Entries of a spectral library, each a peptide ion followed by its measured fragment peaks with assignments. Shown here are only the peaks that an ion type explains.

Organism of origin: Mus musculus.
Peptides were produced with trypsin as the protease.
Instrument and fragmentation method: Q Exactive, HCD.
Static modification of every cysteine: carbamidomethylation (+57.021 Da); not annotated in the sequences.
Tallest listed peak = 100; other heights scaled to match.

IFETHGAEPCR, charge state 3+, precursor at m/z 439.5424
102.055   20 = Imm-E, 110.072   82 = Imm-H, 112.087   8 = Imm-R-NH3, 120.081   100 = Imm-F, 133.043   9 = Imm-C(cam), 158.092   14 = y1-NH3, 175.119   64 = y1, 233.165   27 = a2, 413.686   32 = y7²⁺, 415.176   5 = y3-NH3,
432.203   23 = y3, 464.208   15 = y8²⁺, 519.726   12 = y9-H2O²⁺, 528.728   6 = y9²⁺, 602.264   32 = y10²⁺, 632.282   10 = y5, 689.304   37 = y6, 826.359   8 = y7
Assignment confidence: 0.98